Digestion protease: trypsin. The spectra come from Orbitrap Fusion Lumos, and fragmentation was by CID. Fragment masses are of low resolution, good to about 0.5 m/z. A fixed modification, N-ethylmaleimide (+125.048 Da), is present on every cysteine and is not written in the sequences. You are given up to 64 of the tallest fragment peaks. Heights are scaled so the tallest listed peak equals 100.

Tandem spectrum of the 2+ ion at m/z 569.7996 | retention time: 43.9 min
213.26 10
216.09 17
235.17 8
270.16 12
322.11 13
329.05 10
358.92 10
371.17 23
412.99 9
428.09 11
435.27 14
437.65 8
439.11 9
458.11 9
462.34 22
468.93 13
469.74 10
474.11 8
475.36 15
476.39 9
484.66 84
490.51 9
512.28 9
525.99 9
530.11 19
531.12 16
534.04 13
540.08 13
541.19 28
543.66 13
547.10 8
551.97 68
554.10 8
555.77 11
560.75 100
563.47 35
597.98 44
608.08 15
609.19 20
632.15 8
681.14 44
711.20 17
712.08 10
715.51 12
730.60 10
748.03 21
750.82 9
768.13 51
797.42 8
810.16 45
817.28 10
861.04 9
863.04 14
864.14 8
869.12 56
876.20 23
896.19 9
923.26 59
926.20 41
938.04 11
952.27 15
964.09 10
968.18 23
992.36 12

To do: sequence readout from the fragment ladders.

The neutral mass of the precursor (m/z 569.7996, 2+) is 1137.585 Da.

Starting from water plus a proton (19.018), the y series reads from the C-terminus:
y2 322.11: +303.09 = a mass that would fit F + R, or M(+15.99) + R
y3 468.93: +146.82 = tentatively F, or M(+15.99)
y4 597.98: +129.05 = E
y5 711.20: +113.22 = L/I
y6 768.13: +56.93 = G
y7 869.12: +100.99 = T
y8 968.18: +99.06 = V
From: last y ion; to: whole peptide (MH+); difference: 170.41 = a mass that would fit A + V, or G + L/I

Reading from the N-terminal end, the b series starts at a proton (1.007):
b(n) 270.16: +269.15 = a mass that would fit L/I + R
b(n) 371.17: +101.01 = T
b(n) 428.09: +56.92 = G
b(n) 541.19: +113.10 = L/I
b(n) 817.28: +276.09 = a mass that would fit E + F, or E + M(+15.99), or L/I + Y
b(n) 964.09: +146.81 = F
From the last b ion to the whole peptide (MH+ - H2O): 156.49 = R

From these steps alone: [170.41]VTGLE[146.82]FR. Mass does not tell L from I, so L stands for either.

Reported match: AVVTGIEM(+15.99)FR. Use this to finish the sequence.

The gap of 170.41 is AV, calculated 170.106.
The gap of 146.82 is M(+15.99), calculated 147.035.
Calculated mass 1137.585 Da; observed 1137.585 Da.

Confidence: very high
Fragment annotation: b3 at 270.16 | y2 at 322.11 | b4 at 371.17 | b5 at 428.09 | y7++ at 435.27 | y3 at 468.93 | y8++ at 484.66 | y9++ at 534.04 | b6 at 541.19 | precursor-H2O++ at 560.75 | y4 at 597.98 | y5 at 711.20 | y6 at 768.13 | b8 at 817.28 | y7 at 869.12 | b9 at 964.09 | y8 at 968.18